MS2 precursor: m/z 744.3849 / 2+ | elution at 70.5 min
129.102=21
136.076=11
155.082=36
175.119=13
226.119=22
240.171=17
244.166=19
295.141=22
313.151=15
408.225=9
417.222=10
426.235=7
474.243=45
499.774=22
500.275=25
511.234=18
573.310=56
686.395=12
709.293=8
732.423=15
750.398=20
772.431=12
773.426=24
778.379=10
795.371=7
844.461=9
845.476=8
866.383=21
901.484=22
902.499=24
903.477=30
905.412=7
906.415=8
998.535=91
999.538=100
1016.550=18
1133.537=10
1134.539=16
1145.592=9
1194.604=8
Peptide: VDQEIMNIIQER
Confidence: 0.90
PTMs: none | Molecular formula: C62H106N18O22S | Calculated mass: 1486.7450 Da | Protein match: NADH dehydrogenase [ubiquinone] 1 beta subcomplex subunit 10 (Ndufb10, Q9DCS9) | Protein positions: 98-109 | Taxon: Mus musculus | Neutral mass: 1486.755 Da | Residues the ladder does not order: V1-Q3, N7-E11
Ion assignments:
mz,ion
175.119,y1
499.774,y8-H2O++
500.275,y8-NH3++
573.310,y9++
772.431,y6
903.477,y7
998.535,y8-H2O
999.538,y8-NH3
1016.550,y8
1145.592,y9

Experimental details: The origin of the sample is Mus musculus. Sample details: strain: C57; material: sensorimotor cortex homogenate; treatment: alpha-synuclein preformed fibrils; time: 3 months post-injection; extract: phosphopeptide enrichment (PolyMAC). The digestion used trypsin. Mass spectrometer: Orbitrap Fusion Lumos. Fragmentation method: HCD.